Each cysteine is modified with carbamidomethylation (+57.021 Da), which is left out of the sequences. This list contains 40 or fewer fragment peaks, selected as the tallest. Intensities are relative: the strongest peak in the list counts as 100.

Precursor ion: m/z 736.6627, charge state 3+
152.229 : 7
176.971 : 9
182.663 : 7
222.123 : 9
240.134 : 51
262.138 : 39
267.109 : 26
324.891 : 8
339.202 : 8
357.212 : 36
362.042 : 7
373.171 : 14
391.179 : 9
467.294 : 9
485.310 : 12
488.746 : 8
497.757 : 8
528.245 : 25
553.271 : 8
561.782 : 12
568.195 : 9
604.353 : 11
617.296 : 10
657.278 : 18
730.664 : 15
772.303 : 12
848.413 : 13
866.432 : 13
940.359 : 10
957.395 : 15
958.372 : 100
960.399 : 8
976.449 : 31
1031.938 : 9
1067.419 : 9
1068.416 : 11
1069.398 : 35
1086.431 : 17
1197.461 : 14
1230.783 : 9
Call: EKVKHEDQQQGEDEHQ(+0.98)DK
Est. probability: 99%
PTMs: deamidation on Q16 | Chemical formula: C89H138N28O38 | Precursor error: -2.9 ppm | Matched intensity: 80% | Bond coverage: 11 of 17 | Species: Homo sapiens | Order taken from the database: E1-V3, H5-D7, G11-E12, D17-K18
Peak labels:
- 240.134: b2-H2O
- 262.138: y2
- 267.109: internal HE
- 339.202: b3-H2O
- 357.212: b3
- 373.171: y3-H2O
- 391.179: y3
- 467.294: b4-H2O
- 485.310: b4
- 488.746: b8-H2O++
- 497.757: b8++
- 528.245: y4
- 553.271: b9-NH3++
- 561.782: b9++
- 604.353: b5-H2O
- 617.296: b10-NH3++
- 657.278: y5
- 730.664: precursor-H2O+++
- 772.303: y6
- 848.413: b7-H2O
- 866.432: b7
- 940.359: y8-H2O
- 958.372: y8
- 1068.416: y9-H2O
- 1069.398: y9-NH3
- 1086.431: y9
- 1197.461: y10-NH3

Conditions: The sample analysed here came from Homo sapiens. The sample: material: breast milk. Fragment ions were generated by HCD.